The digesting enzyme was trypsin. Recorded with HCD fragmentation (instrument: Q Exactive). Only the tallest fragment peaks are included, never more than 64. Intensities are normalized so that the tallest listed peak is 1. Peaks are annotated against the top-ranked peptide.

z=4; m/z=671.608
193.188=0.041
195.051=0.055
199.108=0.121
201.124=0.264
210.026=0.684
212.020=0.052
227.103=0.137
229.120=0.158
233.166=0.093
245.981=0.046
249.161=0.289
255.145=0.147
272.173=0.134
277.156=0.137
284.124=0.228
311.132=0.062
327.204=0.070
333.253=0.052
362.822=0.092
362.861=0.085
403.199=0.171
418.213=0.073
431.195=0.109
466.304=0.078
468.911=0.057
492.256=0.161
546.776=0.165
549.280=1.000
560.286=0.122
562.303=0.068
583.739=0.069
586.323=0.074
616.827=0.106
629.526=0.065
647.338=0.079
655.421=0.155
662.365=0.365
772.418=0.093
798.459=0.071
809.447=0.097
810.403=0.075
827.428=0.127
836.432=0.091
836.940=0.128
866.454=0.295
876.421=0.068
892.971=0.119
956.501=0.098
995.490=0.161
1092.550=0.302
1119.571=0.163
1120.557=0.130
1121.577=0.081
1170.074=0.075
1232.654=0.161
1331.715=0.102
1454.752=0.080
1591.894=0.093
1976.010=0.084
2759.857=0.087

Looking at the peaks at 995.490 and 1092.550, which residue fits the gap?
Observed difference: 97.060. Matching residue: proline (P). Residue mass: 97.053.

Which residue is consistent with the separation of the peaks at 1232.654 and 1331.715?
Observed 99.061, residue mass 99.068, matched to valine (V).

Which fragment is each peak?
199.108,internal PE-CO
201.124,internal VE-CO
227.103,internal PE
229.120,internal VE
249.161,a2
255.145,y2-NH3
272.173,y2
277.156,b2
284.124,internal PEG
418.213,y3-NH3
431.195,internal FPEG
492.256,y4
546.776,y10++
549.280,y5
560.286,b11++
616.827,b12++
647.338,b6
662.365,y6
866.454,y8
995.490,y9
1092.550,y10
1119.571,b11
1232.654,b12
1331.715,b13
1591.894,b15

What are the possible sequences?
YIVEAASKGAELVLFPEGFIGGYPR (prob. 99%)